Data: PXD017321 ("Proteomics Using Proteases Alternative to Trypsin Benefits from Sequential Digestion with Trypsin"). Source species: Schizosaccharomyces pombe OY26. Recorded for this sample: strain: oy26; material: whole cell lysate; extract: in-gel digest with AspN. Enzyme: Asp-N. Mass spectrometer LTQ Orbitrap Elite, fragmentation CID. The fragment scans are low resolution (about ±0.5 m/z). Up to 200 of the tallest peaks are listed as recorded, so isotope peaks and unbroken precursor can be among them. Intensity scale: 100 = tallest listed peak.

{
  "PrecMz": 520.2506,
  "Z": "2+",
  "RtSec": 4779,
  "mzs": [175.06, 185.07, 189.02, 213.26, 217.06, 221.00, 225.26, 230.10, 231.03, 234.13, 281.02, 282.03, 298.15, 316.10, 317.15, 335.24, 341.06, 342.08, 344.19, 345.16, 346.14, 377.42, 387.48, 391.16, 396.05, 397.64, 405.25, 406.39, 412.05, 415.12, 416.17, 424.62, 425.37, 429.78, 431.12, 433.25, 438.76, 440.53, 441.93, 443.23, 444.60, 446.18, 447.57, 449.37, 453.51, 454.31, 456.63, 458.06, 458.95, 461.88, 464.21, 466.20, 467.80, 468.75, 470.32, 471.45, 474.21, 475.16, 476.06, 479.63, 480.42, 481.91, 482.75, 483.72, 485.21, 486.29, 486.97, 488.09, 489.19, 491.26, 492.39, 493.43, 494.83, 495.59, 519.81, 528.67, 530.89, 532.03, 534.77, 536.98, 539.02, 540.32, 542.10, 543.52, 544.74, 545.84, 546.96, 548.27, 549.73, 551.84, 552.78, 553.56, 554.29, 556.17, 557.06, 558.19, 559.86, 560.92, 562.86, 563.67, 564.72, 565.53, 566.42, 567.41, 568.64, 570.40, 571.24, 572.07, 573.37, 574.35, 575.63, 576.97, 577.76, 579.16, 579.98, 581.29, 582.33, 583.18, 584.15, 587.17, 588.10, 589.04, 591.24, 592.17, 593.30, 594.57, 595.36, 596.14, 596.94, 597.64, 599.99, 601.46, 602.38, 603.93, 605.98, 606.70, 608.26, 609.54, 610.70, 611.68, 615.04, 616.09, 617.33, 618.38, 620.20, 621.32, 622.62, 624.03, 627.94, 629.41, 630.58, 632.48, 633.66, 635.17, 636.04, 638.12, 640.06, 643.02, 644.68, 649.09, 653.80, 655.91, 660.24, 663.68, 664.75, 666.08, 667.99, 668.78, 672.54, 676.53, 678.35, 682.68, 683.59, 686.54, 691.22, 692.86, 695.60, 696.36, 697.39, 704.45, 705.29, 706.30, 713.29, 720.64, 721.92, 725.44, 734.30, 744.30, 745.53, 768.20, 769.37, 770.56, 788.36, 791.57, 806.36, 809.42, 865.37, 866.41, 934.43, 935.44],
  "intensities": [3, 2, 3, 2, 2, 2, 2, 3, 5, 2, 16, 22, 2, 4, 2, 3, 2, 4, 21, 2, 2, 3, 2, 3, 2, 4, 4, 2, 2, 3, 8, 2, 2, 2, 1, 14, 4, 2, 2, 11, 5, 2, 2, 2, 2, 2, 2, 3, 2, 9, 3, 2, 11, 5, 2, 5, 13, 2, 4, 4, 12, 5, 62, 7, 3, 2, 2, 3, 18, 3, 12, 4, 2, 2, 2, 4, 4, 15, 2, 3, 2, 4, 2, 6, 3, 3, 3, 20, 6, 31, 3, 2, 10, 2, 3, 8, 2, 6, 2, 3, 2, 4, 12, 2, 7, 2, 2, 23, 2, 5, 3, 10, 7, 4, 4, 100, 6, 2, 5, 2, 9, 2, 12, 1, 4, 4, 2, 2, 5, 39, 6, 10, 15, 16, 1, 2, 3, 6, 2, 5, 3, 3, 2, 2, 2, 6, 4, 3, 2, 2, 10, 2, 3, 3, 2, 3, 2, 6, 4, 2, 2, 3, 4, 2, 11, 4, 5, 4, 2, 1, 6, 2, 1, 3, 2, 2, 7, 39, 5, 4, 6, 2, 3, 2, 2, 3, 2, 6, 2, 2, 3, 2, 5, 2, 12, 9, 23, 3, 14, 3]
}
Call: DDIVDFTKS (good)
PTMs: none
Formula: C45H70N10O18
Precursor error: -0.3 ppm
Matched intensity: 13%
Cleavages seen: 6 of 8
Source protein: Orotate phosphoribosyltransferase (ura5, O94331)
Protein positions: 187-195
Taxon: Schizosaccharomyces pombe
Labelled peaks: 234.13 y2, 335.24 y3, 344.19 b3, 443.23 b4, 467.80 b8^2, 678.35 y6-18, 696.36 y6, 697.39 y6 isotope, 705.29 b6, 706.30 b6 isotope, 788.36 b7-18, 806.36 b7, 809.42 y7, 934.43 b8, 935.44 b8 isotope